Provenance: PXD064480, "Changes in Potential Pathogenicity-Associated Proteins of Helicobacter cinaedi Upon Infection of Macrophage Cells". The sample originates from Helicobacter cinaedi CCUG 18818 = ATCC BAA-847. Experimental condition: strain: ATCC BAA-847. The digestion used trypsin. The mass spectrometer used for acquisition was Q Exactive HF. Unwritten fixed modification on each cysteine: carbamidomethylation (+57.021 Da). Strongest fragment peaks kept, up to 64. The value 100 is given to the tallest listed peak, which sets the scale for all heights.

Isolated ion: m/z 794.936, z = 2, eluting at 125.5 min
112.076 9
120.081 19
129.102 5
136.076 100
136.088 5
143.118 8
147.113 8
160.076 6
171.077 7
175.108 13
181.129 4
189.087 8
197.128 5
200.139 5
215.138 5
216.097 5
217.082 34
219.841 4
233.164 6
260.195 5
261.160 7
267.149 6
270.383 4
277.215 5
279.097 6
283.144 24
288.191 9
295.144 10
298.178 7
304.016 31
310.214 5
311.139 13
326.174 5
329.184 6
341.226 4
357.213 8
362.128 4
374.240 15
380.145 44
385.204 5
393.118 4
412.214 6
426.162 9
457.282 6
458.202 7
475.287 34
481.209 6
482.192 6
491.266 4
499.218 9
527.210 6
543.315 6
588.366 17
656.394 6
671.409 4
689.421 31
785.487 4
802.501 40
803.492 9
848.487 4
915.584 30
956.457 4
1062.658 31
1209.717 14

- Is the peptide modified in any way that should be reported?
  No, there is none to report.

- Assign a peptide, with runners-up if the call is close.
  TDYFFLLTLTNLK
Reliability: 99%

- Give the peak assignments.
  147.113 is y1, 260.195 is y2, 374.240 is y3, 475.287 is y4, 588.366 is y5, 689.421 is y6, 802.501 is y7, 915.584 is y8, 1062.658 is y9, 1209.717 is y10, 217.082 is b2, 380.145 is b3, 527.210 is b4, 129.102 is y1-H2O, 357.213 is y3-NH3, 457.282 is y4-H2O, 671.409 is y6-H2O, 785.487 is y7-NH3, 362.128 is b3-H2O, 189.087 is a2, 499.218 is a4, 197.128 is internal-LT-H2O, 215.138 is internal-LT, 216.097 is internal-TN, 233.164 is internal-FL-CO, 261.160 is internal-FL, 267.149 is internal-FF-CO, 279.097 is internal-DY, 283.144 is internal-YF-CO, 295.144 is internal-FF, 311.139 is internal-YF, 329.184 is internal-LTN, 426.162 is internal-DYF, 120.081 is F immonium, 136.076 is Y immonium

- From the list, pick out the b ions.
  b2, b3 and b4.

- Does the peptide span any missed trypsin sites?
  There are none.